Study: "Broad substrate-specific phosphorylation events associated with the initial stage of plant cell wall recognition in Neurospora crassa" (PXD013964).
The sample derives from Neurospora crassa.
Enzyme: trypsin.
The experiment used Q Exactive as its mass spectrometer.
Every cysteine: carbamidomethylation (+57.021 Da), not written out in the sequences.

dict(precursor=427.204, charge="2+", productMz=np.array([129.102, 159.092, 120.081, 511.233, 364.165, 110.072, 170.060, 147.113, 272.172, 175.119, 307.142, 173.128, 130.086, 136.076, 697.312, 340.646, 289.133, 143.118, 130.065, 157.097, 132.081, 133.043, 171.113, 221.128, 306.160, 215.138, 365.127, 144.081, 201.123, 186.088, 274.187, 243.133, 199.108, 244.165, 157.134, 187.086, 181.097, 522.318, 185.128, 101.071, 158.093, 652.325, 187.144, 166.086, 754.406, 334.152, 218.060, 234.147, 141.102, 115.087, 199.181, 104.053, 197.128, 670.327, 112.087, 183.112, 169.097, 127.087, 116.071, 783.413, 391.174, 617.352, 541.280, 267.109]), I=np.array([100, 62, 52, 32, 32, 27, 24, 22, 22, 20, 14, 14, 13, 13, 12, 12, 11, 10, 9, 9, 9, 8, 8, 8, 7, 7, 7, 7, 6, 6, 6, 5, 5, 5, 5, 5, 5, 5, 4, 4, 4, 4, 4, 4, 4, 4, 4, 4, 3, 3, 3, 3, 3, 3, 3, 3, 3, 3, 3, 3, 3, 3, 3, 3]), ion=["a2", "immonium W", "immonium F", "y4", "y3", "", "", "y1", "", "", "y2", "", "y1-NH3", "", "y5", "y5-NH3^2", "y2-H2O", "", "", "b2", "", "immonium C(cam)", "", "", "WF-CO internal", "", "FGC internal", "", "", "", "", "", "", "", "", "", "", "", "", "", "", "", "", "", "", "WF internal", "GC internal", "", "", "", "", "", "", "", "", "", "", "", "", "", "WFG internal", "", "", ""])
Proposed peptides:
1) GVWFGCK: 99%
Formula: C40H56N10O9S
Calculated mass: 852.3952 Da
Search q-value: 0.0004
From protein: Short-chain dehydrogenase/reductase (NCU02480, V5IP82)
Taxon: Neurospora crassa
Observed mass: 852.393 Da